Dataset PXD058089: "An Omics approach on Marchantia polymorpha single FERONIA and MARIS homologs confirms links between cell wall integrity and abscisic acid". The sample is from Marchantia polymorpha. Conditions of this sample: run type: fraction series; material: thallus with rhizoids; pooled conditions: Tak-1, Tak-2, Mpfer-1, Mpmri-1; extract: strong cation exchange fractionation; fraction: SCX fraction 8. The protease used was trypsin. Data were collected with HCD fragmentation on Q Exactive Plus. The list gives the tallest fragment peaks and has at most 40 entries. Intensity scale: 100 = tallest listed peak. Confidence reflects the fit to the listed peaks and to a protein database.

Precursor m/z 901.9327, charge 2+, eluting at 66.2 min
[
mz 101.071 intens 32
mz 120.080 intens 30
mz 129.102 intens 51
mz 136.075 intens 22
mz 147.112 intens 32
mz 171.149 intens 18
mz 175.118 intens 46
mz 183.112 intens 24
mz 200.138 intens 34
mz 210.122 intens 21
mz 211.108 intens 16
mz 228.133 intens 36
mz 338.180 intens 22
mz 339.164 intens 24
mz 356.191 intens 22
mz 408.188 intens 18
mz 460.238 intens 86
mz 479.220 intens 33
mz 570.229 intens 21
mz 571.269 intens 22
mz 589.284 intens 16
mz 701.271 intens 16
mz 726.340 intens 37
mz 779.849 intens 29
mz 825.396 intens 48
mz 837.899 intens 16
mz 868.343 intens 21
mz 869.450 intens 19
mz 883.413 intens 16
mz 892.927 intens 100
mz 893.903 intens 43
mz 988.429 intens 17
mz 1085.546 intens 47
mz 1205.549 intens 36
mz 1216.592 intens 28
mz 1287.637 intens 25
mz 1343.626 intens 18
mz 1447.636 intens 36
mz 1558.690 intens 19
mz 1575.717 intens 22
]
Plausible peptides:
1) QVQC(+57.02)AMFIVHQ(+0.98)PTDK	99%
Calculated monoisotopic mass: 1801.8491 Da | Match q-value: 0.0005 | Organism: Marchantia polymorpha | Precursor neutral mass: 1801.851 Da | Residues the ladder does not order: F7-I8, P12-D14
Explained peaks:
101.071  a1+
120.080  imm(F)
129.102  y1-H2O+
147.112  y1+
200.138  a2+
210.122  b2-H2O+
211.108  b2-NH3+
228.133  b2+
338.180  b3-H2O+
339.164  b3-NH3+
356.191  b3+
460.238  y4+
570.229  b5-NH3+
571.269  y5-H2O+
589.284  y5+
701.271  b6-NH3+
726.340  y6+
779.849  y13-NH3++
825.396  y7+
837.899  y14++
892.927  precursor-H2O++
1085.546  y9+
1216.592  y10+
1287.637  y11+
1343.626  b11+
1558.690  y13-NH3+
1575.717  y13+